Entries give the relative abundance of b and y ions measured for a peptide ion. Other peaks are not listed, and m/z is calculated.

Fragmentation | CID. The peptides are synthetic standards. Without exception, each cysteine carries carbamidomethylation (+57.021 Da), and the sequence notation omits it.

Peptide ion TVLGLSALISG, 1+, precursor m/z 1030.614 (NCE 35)
1. 868.550, int 100.0 <b9>
2. 755.466, int 61.2 <b8>
3. 955.582, int 55.6 <b10>
4. 830.498, int 31.5 <y9>
5. 717.414, int 27.7 <y8>
6. 642.382, int 15.0 <b7>
7. 660.393, int 5.0 <y7>
8. 484.313, int 3.2 <b5>
9. 547.309, int 3.1 <y6>
10. 571.345, int 3.0 <b6>
11. 929.567, int 1.4 <y10>
12. 371.229, int 0.7 <b4>
13. 460.277, int 0.3 <y5>

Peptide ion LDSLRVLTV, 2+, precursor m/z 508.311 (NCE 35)
1. 797.488, int 100.0 <b7>
2. 449.771, int 73.5 <b8^2>
3. 219.134, int 57.4 <y2>
4. 787.504, int 36.4 <y7>
5. 898.536, int 23.3 <b8>
6. 229.118, int 16.1 <b2>
7. 684.404, int 11.8 <b6>
8. 585.336, int 10.9 <b5>
9. 587.388, int 9.7 <y5>
10. 431.286, int 7.5 <y4>
11. 399.248, int 5.5 <b7^2>
12. 332.218, int 4.6 <y3>
13. 902.531, int 3.8 <y8>
14. 700.472, int 3.6 <y6>
15. 316.150, int 2.6 <b3>
16. 394.255, int 2.4 <y7^2>
17. 429.234, int 2.3 <b4>
18. 342.706, int 0.5 <b6^2>
19. 451.769, int 0.2 <y8^2>
20. 294.197, int 0.1 <y5^2>

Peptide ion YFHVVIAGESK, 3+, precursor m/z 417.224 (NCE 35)
1. 491.246, int 100.0 <y5>
2. 646.335, int 47.5 <b5>
3. 604.330, int 46.9 <y6>
4. 323.671, int 38.3 <b5^2>
5. 302.669, int 30.2 <y6^2>
6. 234.145, int 28.2 <y2>
7. 380.213, int 25.7 <b6^2>
8. 401.737, int 24.3 <y8^2>
9. 246.127, int 18.8 <y5^2>
10. 543.801, int 15.7 <y10^2>
11. 759.419, int 13.6 <b6>
12. 547.266, int 12.8 <b4>
13. 508.764, int 9.2 <b9^2>
14. 470.267, int 7.8 <y9^2>
15. 448.198, int 5.2 <b3>
16. 311.139, int 3.5 <b2>
17. 363.187, int 3.5 <y3>
18. 352.203, int 2.8 <y7^2>
19. 830.456, int 2.5 <b7>
20. 274.137, int 1.9 <b4^2>
21. 210.608, int 1.5 <y4^2>
22. 147.113, int 1.5 <y1>
23. 703.398, int 1.3 <y7>
24. 420.209, int 1.3 <y4>
25. 887.477, int 0.8 <b8>
26. 552.280, int 0.6 <b10^2>
27. 802.467, int 0.5 <y8>
28. 182.097, int 0.3 <y3^2>
29. 224.603, int 0.1 <b3^2>

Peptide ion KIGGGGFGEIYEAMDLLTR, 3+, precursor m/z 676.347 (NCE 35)
1. 640.320, int 100.0 <b13^2>
2. 819.439, int 99.7 <y7>
3. 819.895, int 99.7 <b16^2>
4. 617.341, int 83.9 <b7>
5. 617.362, int 83.9 <y5>
6. 748.402, int 77.8 <y6>
7. 276.167, int 69.9 <y2>
8. 763.353, int 64.1 <b15^2>
9. 604.801, int 60.4 <b12^2>
10. 389.251, int 49.4 <y3>
11. 705.840, int 43.1 <b14^2>
12. 705.850, int 43.1 <y12^2>
13. 556.276, int 36.8 <y9^2>
14. 916.489, int 32.5 <b10>
15. 502.335, int 31.3 <y4>
16. 948.482, int 31.1 <y8>
17. 803.405, int 20.4 <b9>
18. 949.969, int 16.4 <y18^2>
19. 1111.545, int 13.9 <y9>
20. 540.280, int 13.2 <b11^2>
21. 612.818, int 11.1 <y10^2>
22. 1079.552, int 11.0 <b11>
23. 458.748, int 9.5 <b10^2>
24. 374.705, int 6.1 <y6^2>
25. 410.223, int 5.3 <y7^2>
26. 1208.595, int 4.9 <b12>
27. 836.406, int 4.5 <y15^2>
28. 779.385, int 4.1 <y13^2>
29. 470.272, int 3.7 <b6>
30. 402.206, int 3.5 <b9^2>
31. 1279.632, int 3.4 <b13>
32. 413.251, int 2.4 <b5>
33. 356.229, int 1.8 <b4>
34. 242.186, int 1.7 <b2>
35. 299.208, int 1.1 <b3>
36. 1224.629, int 0.7 <y10>
37. 207.129, int 0.5 <b5^2>
38. 1525.699, int 0.5 <b15>
39. 1410.672, int 0.3 <b14>
40. 1410.693, int 0.3 <y12>
41. 309.174, int 0.3 <b7^2>
42. 309.184, int 0.3 <y5^2>
43. 195.129, int 0.2 <y3^2>
44. 1638.783, int 0.1 <b16>
45. 1353.672, int 0.1 <y11>
46. 674.362, int 0.1 <b8>

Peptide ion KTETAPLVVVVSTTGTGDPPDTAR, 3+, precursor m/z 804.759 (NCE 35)
1. 878.970, int 100.0 <b18^2>
2. 656.336, int 91.8 <y6>
3. 792.946, int 48.2 <b16^2>
4. 786.897, int 36.5 <y16^2>
5. 328.672, int 19.9 <y6^2>
6. 828.385, int 19.4 <y8>
7. 771.363, int 16.6 <y7>
8. 986.454, int 15.5 <y10>
9. 939.551, int 10.5 <b9>
10. 1033.536, int 9.4 <b21^2>
11. 519.813, int 9.1 <b10^2>
12. 569.348, int 8.2 <b11^2>
13. 929.432, int 7.6 <y9>
14. 1137.688, int 6.4 <b11>
15. 821.457, int 6.2 <b17^2>
16. 559.283, int 6.1 <y5>
17. 1038.619, int 6.0 <b10>
18. 1119.579, int 5.9 <b23^2>
19. 1756.933, int 5.8 <b18>
20. 840.483, int 5.8 <b8>
21. 742.422, int 5.6 <b15^2>
22. 1087.501, int 4.7 <y11>
23. 1084.060, int 4.5 <b22^2>
24. 638.294, int 4.3 <y13^2>
25. 531.277, int 4.0 <b5>
26. 741.414, int 4.0 <b7>
27. 347.204, int 3.7 <y3>
28. 927.496, int 3.6 <b19^2>
29. 1142.587, int 3.3 <y23^2>
30. 941.499, int 3.2 <y19^2>
31. 713.911, int 3.2 <b14^2>
32. 687.828, int 3.0 <y14^2>
33. 737.363, int 2.9 <y15^2>
34. 470.279, int 2.6 <b9^2>
35. 612.864, int 2.0 <b12^2>
36. 1224.720, int 2.0 <b12>
37. 628.330, int 1.8 <b6>
38. 1275.581, int 1.8 <y13>
39. 663.387, int 1.6 <b13^2>
40. 1188.549, int 1.5 <y12>
41. 460.240, int 1.3 <b4>
42. 1325.767, int 1.2 <b13>
43. 462.231, int 1.2 <y4>
44. 976.023, int 1.1 <b20^2>
45. 544.254, int 1.1 <y11^2>
46. 246.156, int 1.0 <y2>
47. 1027.542, int 1.0 <y21^2>
48. 892.973, int 0.7 <y18^2>
49. 280.145, int 0.6 <y5^2>
50. 420.745, int 0.5 <b8^2>
51. 836.431, int 0.5 <y17^2>
52. 386.185, int 0.4 <y7^2>
53. 371.211, int 0.4 <b7^2>
54. 359.193, int 0.3 <b3>
55. 465.220, int 0.3 <y9^2>
56. 1374.650, int 0.3 <y14>
57. 1426.815, int 0.2 <b14>
58. 1483.837, int 0.2 <b15>
59. 266.142, int 0.1 <b5^2>
60. 230.150, int 0.1 <b2>
61. 1572.786, int 0.1 <y16>
62. 1473.718, int 0.1 <y15>

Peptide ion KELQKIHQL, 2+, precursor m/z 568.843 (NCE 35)
1. 503.296, int 100.0 <b8^2>
2. 877.525, int 56.1 <b7>
3. 504.795, int 43.5 <y8^2>
4. 397.219, int 38.4 <y3>
5. 879.541, int 35.3 <y7>
6. 740.466, int 25.6 <b6>
7. 1008.584, int 23.7 <y8>
8. 638.398, int 20.8 <y5>
9. 627.382, int 18.3 <b5>
10. 510.303, int 14.9 <y4>
11. 260.160, int 14.5 <y2>
12. 439.266, int 14.4 <b7^2>
13. 766.457, int 13.2 <y6>
14. 371.229, int 9.5 <b3>
15. 499.287, int 7.7 <b4>
16. 440.274, int 6.2 <y7^2>
17. 258.145, int 5.9 <b2>
18. 383.732, int 2.4 <y6^2>
19. 250.147, int 0.2 <b4^2>
20. 1005.584, int 0.1 <b8>
21. 255.655, int 0.1 <y4^2>

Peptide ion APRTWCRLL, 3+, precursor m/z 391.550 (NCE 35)
1. 551.303, int 100.0 <y8^2>
2. 502.777, int 19.2 <y7^2>
3. 561.318, int 13.2 <y4>
4. 521.274, int 13.0 <b8^2>
5. 306.666, int 9.1 <b5^2>
6. 401.287, int 4.6 <y3>
7. 464.732, int 4.2 <b7^2>
8. 374.202, int 2.4 <y5^2>
9. 281.163, int 2.3 <y4^2>
10. 132.102, int 1.8 <y1>
11. 426.246, int 1.4 <b4>
12. 169.097, int 1.3 <b2>
13. 612.325, int 1.1 <b5>
14. 325.198, int 1.0 <b3>
15. 245.186, int 0.7 <y2>
16. 213.627, int 0.3 <b4^2>
17. 747.397, int 0.3 <y5>
18. 424.726, int 0.2 <y6^2>
19. 201.147, int 0.2 <y3^2>
20. 848.445, int 0.1 <y6>
21. 386.682, int 0.1 <b6^2>
22. 163.103, int 0.1 <b3^2>
23. 772.356, int 0.1 <b6>

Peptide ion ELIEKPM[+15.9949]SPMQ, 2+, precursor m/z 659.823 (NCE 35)
1. 834.385, int 100.0 <y7>
2. 706.290, int 88.0 <y6>
3. 963.427, int 75.1 <y8>
4. 538.759, int 71.5 <y9^2>
5. 375.170, int 45.4 <y3>
6. 1172.569, int 36.2 <b10>
7. 243.134, int 34.5 <b2>
8. 944.476, int 32.2 <b8>
9. 462.202, int 30.5 <y4>
10. 586.788, int 29.7 <b10^2>
11. 485.261, int 25.9 <b4>
12. 1076.511, int 23.8 <y9>
13. 595.301, int 22.2 <y10^2>
14. 613.356, int 18.2 <b5>
15. 857.444, int 15.3 <b7>
16. 482.217, int 11.1 <y8^2>
17. 356.218, int 10.5 <b3>
18. 609.237, int 7.1 <y5>
19. 278.117, int 6.9 <y2>
20. 307.181, int 4.4 <b5^2>
21. 521.268, int 3.9 <b9^2>
22. 1041.529, int 2.3 <b9>
23. 710.408, int 1.3 <b6>
24. 429.225, int 1.2 <b7^2>
25. 1189.596, int 1.1 <y10>